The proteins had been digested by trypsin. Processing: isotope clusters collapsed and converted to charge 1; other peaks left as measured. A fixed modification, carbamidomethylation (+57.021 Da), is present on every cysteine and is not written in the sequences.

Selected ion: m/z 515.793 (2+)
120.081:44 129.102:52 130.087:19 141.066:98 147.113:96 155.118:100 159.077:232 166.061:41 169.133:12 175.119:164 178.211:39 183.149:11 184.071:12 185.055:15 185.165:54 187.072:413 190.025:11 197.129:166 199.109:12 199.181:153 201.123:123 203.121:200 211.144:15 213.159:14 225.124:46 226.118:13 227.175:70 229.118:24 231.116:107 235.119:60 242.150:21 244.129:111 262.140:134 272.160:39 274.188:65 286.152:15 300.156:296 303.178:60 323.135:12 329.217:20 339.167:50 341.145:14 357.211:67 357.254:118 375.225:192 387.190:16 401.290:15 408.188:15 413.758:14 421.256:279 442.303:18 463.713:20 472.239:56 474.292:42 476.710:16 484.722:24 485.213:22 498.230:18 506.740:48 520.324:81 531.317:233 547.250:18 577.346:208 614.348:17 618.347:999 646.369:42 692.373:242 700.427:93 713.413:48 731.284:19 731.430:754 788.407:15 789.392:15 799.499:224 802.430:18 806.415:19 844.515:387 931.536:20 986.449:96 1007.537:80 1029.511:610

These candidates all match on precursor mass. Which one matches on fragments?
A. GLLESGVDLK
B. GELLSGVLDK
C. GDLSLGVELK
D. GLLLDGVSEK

B fits best. Matching the b and y ions to the spectrum gives 5 for A, 10 for B, 1 for C and 1 for D.

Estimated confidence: 99%
Fragment ions: 129.10 = y1-H2O, 130.09 = y1-NH3, 147.11 = y1, 159.08 = a2, 185.17 = internal-VL-CO, 187.07 = b2, 199.18 = internal-LL-CO, 201.12 = internal-LS, 213.16 = internal-VL, 227.18 = internal-LL, 229.12 = internal-LD, 244.13 = y2-H2O, 262.14 = y2, 272.16 = a3, 300.16 = b3, 357.21 = y3-H2O, 375.23 = y3, 413.76 = y8-H2O 2+, 474.29 = y4, 531.32 = y5, 618.35 = y6, 713.41 = y7-H2O, 731.43 = y7, 844.52 = y8